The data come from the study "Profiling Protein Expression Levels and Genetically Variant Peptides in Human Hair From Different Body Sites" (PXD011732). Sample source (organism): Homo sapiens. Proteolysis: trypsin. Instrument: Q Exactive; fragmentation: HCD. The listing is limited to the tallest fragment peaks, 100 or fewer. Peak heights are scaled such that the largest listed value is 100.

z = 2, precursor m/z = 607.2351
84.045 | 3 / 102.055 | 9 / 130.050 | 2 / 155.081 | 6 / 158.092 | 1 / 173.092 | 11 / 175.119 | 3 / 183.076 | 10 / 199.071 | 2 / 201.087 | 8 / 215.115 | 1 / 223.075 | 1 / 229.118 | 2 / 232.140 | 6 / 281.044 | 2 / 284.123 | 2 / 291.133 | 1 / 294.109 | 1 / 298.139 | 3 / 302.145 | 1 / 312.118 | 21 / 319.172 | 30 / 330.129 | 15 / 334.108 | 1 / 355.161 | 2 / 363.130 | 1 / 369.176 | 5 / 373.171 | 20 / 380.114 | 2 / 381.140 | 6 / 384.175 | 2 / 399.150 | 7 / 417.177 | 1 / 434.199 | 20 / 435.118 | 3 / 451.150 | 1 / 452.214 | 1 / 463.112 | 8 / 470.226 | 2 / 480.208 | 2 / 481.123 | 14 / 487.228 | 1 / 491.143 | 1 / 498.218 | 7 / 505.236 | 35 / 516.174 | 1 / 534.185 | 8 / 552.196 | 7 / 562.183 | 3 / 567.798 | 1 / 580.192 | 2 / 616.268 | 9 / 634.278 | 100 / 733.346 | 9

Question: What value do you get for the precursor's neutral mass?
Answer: The expression (m/z − 1.00728) × 2 evaluates to 1212.456 Da.

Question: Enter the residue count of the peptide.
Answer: 11 residues in total.

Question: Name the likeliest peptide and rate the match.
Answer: EAEC[+47.9847]VEADSGR (prob. 90%)

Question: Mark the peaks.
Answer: [(175.12, "y1"), (232.14, "y2"), (319.17, "y3"), (434.20, "y4"), (505.24, "y5"), (634.28, "y6"), (733.35, "y7"), (201.09, "b2"), (330.13, "b3"), (481.12, "b4"), (580.19, "b5"), (158.09, "y1-NH3"), (215.12, "y2-NH3"), (302.15, "y3-NH3"), (417.18, "y4-NH3"), (487.23, "y5-H2O"), (616.27, "y6-H2O"), (183.08, "b2-H2O"), (312.12, "b3-H2O"), (463.11, "b4-H2O"), (562.18, "b5-H2O"), (102.06, "a1"), (173.09, "a2"), (552.20, "a5"), (229.12, "int(VE)"), (281.04, "int(EC[+47.9847])"), (380.11, "int(EC[+47.9847]V)"), (451.15, "int(AEC[+47.9847]V)"), (84.05, "Imm-E-H2O")]

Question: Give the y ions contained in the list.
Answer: y1, y2, y3, y4, y5, y6 and y7.